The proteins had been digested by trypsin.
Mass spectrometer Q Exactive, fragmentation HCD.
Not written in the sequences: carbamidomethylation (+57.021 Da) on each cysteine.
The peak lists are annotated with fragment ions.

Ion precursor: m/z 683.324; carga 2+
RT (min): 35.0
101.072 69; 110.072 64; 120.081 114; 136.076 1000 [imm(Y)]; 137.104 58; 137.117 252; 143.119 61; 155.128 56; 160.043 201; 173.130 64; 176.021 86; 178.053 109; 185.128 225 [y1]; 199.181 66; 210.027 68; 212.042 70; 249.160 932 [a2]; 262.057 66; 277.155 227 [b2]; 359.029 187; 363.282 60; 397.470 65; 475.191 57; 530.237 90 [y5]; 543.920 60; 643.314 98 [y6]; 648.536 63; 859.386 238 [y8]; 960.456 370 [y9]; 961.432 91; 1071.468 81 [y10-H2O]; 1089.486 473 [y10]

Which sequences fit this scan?
YIETSELCGGAR(+10)
Chance of being right: 99%
Competing matches: none

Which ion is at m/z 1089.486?
m/z 1089.486: y10, the last 10 residues (ETSELCGGAR), charge 1+.